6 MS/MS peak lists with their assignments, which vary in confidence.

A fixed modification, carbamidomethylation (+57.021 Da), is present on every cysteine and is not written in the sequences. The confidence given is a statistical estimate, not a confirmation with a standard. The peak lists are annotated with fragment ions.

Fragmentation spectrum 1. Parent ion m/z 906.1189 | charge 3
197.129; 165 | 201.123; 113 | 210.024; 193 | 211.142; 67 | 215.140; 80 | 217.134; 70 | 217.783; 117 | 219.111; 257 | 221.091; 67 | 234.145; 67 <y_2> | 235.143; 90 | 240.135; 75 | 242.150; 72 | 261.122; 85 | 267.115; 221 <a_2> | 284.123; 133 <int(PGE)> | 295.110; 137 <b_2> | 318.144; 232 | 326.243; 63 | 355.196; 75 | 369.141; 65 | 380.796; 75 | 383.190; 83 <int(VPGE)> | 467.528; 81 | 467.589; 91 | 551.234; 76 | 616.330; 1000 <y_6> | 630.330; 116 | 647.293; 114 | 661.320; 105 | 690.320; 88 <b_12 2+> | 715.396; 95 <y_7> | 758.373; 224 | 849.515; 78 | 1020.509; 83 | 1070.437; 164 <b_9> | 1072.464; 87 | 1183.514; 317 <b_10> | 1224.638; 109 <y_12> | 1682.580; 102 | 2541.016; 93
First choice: YMELSDGHHIPVLGFGTFVPGEVSK - good
Modified residues: none; Taxon: Mus musculus

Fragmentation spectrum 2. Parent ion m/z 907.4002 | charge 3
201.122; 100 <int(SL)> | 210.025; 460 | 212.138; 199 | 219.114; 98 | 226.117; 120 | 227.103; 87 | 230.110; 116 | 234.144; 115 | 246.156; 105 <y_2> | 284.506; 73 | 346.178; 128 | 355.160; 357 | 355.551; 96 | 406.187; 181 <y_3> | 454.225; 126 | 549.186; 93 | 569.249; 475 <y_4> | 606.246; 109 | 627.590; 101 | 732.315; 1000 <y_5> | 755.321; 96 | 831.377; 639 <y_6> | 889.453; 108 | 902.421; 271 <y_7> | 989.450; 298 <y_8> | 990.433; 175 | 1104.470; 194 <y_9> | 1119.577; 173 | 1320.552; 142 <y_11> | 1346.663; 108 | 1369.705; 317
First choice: SSSTAYM[Oxidation]QLNSLTSEDSAVYYCAR - good
Modified residues: oxidation on M7

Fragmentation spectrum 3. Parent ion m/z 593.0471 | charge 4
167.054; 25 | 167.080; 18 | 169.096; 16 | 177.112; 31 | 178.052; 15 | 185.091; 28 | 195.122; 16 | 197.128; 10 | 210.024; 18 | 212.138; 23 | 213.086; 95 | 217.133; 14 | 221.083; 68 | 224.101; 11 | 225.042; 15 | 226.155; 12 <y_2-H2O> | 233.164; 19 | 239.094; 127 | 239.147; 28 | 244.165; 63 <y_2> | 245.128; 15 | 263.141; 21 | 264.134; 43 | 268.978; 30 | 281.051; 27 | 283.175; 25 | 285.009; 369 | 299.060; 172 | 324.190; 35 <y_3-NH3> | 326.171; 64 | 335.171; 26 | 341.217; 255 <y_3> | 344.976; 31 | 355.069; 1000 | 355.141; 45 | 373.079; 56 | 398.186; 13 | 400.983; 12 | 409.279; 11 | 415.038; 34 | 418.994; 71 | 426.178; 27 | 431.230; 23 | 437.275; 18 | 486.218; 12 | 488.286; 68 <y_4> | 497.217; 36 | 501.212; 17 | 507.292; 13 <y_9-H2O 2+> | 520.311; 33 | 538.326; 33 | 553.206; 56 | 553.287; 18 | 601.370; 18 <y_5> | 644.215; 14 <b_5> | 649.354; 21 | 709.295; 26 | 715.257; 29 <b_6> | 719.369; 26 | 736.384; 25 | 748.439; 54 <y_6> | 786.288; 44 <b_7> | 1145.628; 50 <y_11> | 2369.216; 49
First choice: ECPPCAAPDLLGGPSVFIFPPK - good
Modified residues: only the fixed ones

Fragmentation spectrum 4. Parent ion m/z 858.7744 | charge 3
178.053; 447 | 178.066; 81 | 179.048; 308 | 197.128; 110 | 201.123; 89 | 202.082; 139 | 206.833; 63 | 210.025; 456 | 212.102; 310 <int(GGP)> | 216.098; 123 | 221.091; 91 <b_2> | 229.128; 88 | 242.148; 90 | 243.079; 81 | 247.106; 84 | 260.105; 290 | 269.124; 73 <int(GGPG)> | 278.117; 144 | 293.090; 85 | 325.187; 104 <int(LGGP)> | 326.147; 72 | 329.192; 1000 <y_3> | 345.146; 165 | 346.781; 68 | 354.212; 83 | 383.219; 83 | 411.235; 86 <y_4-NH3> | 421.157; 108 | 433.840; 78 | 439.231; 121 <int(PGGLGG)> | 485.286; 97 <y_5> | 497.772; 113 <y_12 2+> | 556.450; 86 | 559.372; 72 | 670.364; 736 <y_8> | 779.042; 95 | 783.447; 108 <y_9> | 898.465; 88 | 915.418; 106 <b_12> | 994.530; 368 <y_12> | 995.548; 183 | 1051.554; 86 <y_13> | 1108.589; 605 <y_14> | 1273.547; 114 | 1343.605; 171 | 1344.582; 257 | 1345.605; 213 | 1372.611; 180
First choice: YGAAGGLGGPGGLGGPGGLGGPGGLGGAGVPGR - good
Modified residues: none

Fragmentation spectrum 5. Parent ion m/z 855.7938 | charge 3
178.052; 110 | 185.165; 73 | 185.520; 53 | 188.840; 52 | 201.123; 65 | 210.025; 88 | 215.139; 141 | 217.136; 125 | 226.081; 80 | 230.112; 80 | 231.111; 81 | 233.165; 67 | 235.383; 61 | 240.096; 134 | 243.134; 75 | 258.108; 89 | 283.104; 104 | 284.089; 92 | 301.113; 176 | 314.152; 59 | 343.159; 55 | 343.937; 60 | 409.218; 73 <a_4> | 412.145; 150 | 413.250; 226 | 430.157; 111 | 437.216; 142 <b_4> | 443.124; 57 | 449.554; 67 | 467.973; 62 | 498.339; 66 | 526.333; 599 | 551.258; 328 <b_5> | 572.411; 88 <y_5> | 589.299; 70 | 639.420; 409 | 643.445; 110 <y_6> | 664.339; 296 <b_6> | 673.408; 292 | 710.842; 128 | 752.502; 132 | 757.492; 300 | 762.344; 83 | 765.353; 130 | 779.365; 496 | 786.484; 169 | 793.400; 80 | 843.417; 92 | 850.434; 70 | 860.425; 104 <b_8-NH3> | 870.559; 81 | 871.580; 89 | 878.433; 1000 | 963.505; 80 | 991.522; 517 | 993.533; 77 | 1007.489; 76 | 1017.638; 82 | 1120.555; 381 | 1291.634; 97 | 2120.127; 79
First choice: LGEHNINVLEGNEQFIDAAKIIK - tentative

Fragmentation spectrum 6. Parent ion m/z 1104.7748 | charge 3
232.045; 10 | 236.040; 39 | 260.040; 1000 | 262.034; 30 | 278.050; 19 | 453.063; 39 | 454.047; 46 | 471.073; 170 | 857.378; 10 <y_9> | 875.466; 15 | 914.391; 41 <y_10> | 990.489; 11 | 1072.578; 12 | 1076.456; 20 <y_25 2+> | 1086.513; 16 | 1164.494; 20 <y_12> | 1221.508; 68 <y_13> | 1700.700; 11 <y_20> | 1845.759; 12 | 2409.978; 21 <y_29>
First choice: GSYGSGGSSYGSGGGSYGSGGGGGGHGSYGSGSSSGGYR - tentative

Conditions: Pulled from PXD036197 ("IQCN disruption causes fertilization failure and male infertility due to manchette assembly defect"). The sample is from Mus musculus. The study examines how loss of the IQ-motif protein IQCN causes sperm head defects and fertilization failure. Calmodulin was immunoprecipitated from testes of wild-type and Iqcn knockout mice (two per group) and co-precipitated proteins were quantified label-free by LC-MS to find calmodulin-binding proteins altered by IQCN loss. Protein digestion was performed with trypsin. Which instrument? Q Exactive HF. Processing: isotope clusters collapsed and converted to charge 1; other peaks left as measured.